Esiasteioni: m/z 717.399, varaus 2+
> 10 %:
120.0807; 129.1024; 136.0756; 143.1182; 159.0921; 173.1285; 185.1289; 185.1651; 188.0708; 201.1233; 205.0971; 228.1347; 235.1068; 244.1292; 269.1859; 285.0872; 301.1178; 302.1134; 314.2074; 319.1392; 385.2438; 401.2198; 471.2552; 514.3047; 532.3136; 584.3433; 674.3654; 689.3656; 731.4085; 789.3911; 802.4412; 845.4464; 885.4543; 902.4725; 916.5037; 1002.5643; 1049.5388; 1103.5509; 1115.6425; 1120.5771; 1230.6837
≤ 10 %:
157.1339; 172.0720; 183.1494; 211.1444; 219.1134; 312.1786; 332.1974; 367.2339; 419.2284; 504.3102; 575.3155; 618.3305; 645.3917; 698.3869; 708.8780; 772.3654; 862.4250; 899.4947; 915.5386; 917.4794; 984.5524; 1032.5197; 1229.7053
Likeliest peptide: SLIAFIDKNINW
Conf.: probable, 90%
Calculated mass: 1432.7715 Da; Intensity explained: 67%; Cleavages seen: 9 of 11; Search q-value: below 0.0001; Observed mass: 1432.783 Da; Residues whose order the peaks leave open: S1-L2, K8-N9
Fragment assignments: 120.0807 (F immonium), 157.1339 (IA-28 internal), 159.0921 (W immonium), 173.1285 (a_2), 185.1289 (IA internal), 201.1233 (b_2), 205.0971 (y_1), 219.1134 (AF internal), 228.1347 (NI internal), 244.1292 (DK internal), 302.1134 (y_2-17), 314.2074 (b_3), 319.1392 (y_2), 332.1974 (IAF internal), 367.2339 (b_4-18), 385.2438 (b_4), 471.2552 (IDKN internal), 514.3047 (b_5-18), 532.3136 (b_5), 645.3917 (b_6), 674.3654 (y_5), 708.8780 (parent-17^2+), 772.3654 (y_6-17), 789.3911 (y_6), 885.4543 (y_7-17), 902.4725 (y_7), 984.5524 (b_9-18), 1002.5643 (b_9), 1032.5197 (y_8-17), 1049.5388 (y_8), 1103.5509 (y_9-17), 1115.6425 (b_10), 1120.5771 (y_9)

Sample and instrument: Species listed for the study: Cellulophaga lytica and Pseudosulfitobacter pseudonitzschiae. Sample details: material: cells from agar colonies; medium: RMAR agar (1.2% agar). Digestion: trypsin. Tandem mass spectra were obtained on Orbitrap Exploris 480 by means of HCD fragmentation.